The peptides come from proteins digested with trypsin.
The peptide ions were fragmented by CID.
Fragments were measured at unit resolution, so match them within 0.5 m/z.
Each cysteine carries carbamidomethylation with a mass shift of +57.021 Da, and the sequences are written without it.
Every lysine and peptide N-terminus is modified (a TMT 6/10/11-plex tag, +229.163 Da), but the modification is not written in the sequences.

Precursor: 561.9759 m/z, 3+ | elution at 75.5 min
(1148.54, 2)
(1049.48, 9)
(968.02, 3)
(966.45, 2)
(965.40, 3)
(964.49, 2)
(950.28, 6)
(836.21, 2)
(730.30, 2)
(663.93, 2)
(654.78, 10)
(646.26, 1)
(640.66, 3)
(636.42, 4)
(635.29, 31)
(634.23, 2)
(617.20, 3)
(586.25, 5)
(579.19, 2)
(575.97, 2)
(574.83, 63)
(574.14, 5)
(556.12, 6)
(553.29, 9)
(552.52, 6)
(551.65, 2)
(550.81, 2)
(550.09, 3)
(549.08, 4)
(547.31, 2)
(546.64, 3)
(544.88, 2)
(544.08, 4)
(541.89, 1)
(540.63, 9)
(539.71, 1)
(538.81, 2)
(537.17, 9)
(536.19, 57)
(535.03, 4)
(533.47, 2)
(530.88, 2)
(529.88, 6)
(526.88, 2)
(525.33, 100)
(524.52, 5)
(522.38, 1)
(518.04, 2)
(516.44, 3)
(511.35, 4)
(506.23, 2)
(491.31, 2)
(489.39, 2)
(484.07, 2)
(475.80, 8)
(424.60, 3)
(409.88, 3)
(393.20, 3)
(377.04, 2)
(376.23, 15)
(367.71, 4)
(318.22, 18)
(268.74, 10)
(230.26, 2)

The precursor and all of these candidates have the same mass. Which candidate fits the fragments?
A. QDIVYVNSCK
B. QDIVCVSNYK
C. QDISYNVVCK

C = QDISYNVVCK. The matched b and y ions number 8 for A, 5 for B and 15 for C.

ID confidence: 99%
Peak assignments: 525.33 b7^2, 574.83 b8^2, 536.19 y2, 635.29 y3, 318.22 y3^2, 376.23 y1, 654.78 b9^2 or y9-H2O^2, 268.74 y2^2, 537.17 y2 iso1, 540.63 y7-H2O^2, 1049.48 b7, 475.80 b6^2, 950.28 b6, 586.25 b3, 636.42 y3 iso1, 367.71 y4^2, 424.60 y5^2, 617.20 y3-H2O, 1148.54 b8, 506.23 y6^2, 377.04 y1 iso1